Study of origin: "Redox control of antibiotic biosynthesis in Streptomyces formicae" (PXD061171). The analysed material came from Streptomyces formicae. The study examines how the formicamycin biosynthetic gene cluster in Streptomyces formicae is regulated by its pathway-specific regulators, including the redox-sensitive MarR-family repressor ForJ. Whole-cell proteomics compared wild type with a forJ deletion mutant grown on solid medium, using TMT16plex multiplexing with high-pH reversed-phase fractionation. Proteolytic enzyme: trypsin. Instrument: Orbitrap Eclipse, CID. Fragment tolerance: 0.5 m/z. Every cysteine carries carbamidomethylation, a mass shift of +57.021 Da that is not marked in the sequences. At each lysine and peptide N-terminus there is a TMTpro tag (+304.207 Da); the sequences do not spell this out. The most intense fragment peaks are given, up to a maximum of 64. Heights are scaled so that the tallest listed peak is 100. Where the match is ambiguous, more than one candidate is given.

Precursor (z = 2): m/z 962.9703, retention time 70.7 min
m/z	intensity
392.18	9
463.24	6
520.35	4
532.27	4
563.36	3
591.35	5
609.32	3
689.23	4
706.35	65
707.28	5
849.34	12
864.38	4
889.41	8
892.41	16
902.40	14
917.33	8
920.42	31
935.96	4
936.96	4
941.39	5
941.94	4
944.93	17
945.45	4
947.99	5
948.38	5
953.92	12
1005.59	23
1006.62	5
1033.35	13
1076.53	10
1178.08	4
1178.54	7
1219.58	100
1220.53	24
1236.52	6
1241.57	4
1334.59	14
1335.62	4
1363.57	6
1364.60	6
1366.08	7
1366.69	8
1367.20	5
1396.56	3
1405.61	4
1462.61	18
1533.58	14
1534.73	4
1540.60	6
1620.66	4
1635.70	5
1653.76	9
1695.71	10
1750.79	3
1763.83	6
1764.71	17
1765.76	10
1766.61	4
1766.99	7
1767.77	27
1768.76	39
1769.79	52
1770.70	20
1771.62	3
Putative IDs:
1) SAGADWIACCGSLPR: 99%
Mods: only the fixed ones
Theoretical neutral mass: 1923.9256 Da
Intensity explained: 59%
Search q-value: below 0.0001
Source protein: 1-phosphofructokinase (KY5_3405c, A0A291QAB2)
Residues: 126-140
Observed mass: 1923.926 Da
Order taken from the database: G11-S12
Peaks accounted for: 392.18 [b1]; 463.24 [b2]; 520.35 [b3]; 563.36 [a4]; 591.35 [b4]; 689.23 [y6]; 706.35 [b5]; 707.28 [b5 isotope]; 849.34 [y7]; 864.38 [a6]; 892.41 [b6]; 902.40 [y8-H2O]; 920.42 [y8]; 953.92 [p-H2O++]; 1005.59 [b7]; 1006.62 [b7 isotope]; 1033.35 [y9]; 1076.53 [b8]; 1219.58 [y10]; 1220.53 [y10 isotope]; 1236.52 [b9]; 1334.59 [y11]; 1335.62 [y11 isotope]; 1396.56 [b10]; 1405.61 [y12]; 1462.61 [y13]; 1533.58 [y14]; 1534.73 [y14 isotope]; 1540.60 [b12]; 1635.70 [b13-H2O]; 1653.76 [b13]; 1750.79 [b14]